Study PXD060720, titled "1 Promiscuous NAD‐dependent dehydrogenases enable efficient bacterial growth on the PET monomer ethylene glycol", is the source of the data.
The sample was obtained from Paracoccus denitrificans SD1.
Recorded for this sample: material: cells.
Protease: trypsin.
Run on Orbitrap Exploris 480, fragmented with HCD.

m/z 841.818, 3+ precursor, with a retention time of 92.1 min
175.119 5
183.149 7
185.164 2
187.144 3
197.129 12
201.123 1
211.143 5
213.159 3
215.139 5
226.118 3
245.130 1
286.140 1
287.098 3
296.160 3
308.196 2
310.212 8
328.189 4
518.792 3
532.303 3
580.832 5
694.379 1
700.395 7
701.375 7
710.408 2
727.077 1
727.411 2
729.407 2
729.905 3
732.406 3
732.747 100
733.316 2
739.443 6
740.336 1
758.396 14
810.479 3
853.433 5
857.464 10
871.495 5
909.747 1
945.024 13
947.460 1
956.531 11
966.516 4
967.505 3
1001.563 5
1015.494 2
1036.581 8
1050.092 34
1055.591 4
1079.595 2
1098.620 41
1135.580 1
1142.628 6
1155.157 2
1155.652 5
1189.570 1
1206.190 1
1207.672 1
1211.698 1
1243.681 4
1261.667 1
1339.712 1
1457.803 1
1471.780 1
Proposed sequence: ITLPPIFQRPPVQPEAPIASPVR
Match confidence: 99%
Other contenders: nothing close
Chemical formula: C118H191N31O30; Theoretical neutral mass: 2522.4373 Da; Matched intensity: 65%; Bond coverage: 11 of 22; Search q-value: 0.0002; From protein: ErfK/YbiS/YcfS/YnhG family protein (Pden_0649, A1AZR7); Protein's organism: Paracoccus denitrificans; Neutral mass: 2522.432 Da; Stretches of unproven order: I1-T2, Q8-R9, P10-Q13, P14-E15, P17-V22
Fragment matches: 175.12 (y_1), 187.14 (a_2), 197.13 (b_2-H2O), 215.14 (b_2), 308.20 (LPP internal), 310.21 (b_3-H2O), 518.79 (y_10^2+), 729.41 (y_14^2+), 729.91 (y_14^2+ isotope), 732.75 (y_20^3+), 739.44 (y_7), 810.48 (y_8), 871.50 (y_16^2+), 945.02 (y_17^2+), 1001.56 (y_18^2+), 1036.58 (y_10), 1050.09 (y_19^2+), 1098.62 (y_20^2+), 1155.16 (y_21^2+), 1155.65 (y_21^2+ isotope), 1457.80 (y_14)
Looks chimeric with: DNGMDALIIYDDLSK, 2+, precursor 841.90. Ions: 287.10 (b_3), 853.43 (y_7), 966.52 (y_8), 1079.60 (y_9)